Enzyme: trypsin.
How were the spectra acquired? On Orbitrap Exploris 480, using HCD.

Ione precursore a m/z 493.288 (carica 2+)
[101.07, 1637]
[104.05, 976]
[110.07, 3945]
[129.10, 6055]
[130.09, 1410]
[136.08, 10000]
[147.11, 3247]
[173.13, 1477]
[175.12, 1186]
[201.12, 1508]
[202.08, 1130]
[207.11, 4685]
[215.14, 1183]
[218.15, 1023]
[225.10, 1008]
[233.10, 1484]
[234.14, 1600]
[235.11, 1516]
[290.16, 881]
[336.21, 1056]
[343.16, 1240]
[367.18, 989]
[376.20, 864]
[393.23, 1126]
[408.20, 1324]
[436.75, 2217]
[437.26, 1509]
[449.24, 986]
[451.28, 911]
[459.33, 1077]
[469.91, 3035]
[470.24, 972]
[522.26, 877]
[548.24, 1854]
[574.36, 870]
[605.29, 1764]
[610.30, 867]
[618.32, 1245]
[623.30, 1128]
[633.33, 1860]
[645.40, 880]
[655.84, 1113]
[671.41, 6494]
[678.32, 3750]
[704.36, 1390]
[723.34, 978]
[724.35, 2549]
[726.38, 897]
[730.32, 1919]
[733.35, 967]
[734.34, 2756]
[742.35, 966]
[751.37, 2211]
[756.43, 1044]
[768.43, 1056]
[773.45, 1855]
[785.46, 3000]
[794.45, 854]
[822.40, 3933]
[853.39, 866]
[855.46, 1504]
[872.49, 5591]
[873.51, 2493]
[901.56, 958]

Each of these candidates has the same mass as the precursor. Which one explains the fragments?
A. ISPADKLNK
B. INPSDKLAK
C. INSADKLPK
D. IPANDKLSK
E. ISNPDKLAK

E, peptide ISNPDKLAK. Matched fragment ions of the b and y series: 6 for A, 7 for B, 5 for C, 4 for D and 12 for E.

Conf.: 99%
Marked peaks: 671.41 is y6, 129.10 is y1-18, 872.49 is y8, 147.11 is y1, 785.46 is y7, 436.75 is y8(2+), 201.12 is b2, 855.46 is y8-17, 173.13 is a2, 130.09 is y1-17, 393.23 is y7(2+), 459.33 is y4, 336.21 is y6(2+), 768.43 is b7, 218.15 is y2, 574.36 is y5